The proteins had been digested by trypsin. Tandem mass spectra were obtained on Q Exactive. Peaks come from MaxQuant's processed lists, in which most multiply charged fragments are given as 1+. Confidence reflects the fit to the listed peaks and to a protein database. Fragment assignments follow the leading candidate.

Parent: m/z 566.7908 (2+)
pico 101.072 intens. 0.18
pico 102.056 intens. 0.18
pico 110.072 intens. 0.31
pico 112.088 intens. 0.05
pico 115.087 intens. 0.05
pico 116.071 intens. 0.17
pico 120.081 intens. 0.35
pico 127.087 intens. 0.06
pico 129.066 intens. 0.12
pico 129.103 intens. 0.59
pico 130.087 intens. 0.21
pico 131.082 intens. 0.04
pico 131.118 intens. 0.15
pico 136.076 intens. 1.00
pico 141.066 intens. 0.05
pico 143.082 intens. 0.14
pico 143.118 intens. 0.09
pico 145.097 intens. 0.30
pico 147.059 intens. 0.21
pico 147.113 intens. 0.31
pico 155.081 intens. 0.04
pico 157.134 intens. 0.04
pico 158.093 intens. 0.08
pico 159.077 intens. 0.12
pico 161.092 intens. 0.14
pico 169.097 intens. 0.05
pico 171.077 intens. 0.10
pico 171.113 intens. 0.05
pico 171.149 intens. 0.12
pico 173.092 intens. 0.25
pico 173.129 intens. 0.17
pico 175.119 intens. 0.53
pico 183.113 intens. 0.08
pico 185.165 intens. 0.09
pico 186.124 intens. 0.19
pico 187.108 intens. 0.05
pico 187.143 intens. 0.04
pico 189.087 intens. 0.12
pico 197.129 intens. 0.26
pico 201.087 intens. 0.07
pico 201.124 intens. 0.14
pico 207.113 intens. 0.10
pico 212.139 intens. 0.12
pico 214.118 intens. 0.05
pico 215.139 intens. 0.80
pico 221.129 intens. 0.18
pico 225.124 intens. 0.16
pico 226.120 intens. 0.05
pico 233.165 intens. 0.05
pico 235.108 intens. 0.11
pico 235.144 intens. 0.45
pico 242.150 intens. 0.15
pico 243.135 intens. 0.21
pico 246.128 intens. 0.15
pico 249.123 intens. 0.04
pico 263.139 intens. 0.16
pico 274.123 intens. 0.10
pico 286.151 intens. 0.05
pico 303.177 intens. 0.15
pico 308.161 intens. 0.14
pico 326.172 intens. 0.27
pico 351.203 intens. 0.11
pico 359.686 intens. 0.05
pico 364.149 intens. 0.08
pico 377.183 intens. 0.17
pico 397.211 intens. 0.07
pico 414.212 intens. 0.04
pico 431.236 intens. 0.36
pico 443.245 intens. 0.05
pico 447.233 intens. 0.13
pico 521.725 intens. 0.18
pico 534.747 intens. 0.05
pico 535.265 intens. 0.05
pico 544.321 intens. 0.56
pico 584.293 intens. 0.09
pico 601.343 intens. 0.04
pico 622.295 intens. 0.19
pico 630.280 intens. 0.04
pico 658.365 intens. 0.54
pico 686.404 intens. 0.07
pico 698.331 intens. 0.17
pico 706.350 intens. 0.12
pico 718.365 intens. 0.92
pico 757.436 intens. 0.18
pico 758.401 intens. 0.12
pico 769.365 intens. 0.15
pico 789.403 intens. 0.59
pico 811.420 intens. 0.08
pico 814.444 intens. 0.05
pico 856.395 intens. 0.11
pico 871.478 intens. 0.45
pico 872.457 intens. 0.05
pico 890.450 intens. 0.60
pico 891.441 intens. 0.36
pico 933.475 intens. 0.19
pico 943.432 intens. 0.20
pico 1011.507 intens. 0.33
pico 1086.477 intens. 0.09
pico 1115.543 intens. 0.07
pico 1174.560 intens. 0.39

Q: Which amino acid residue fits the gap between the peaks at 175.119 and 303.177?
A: For a gap of 128.058, the match is glutamine (Q), with residue mass 128.059.

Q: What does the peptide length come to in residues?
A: 9 residues.

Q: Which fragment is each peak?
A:
y1 175.119
y2 303.177
y3 431.236
y4 544.321
y5 718.365
y5^2+ 359.686
y6 789.403
y7 890.450
b2 243.135
y1-17 158.093
y2-17 286.151
y3-17 414.212
b2-18 225.124
b3-18 326.172
b4-18 397.211
a1 102.056
a2 215.139
Q immonium 101.072
R-17 immonium 112.088

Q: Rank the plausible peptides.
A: ELTAC[Propionamide]LQQR (90%)

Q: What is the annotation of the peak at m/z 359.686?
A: The ion observed at m/z 359.686 is y5^2+. It represents the last 5 residues (CLQQR), charge 2+.

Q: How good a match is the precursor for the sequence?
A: Theoretical m/z = 566.7926, thus error = -3.2 ppm.

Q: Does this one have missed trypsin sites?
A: No missed sites.

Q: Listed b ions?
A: b2.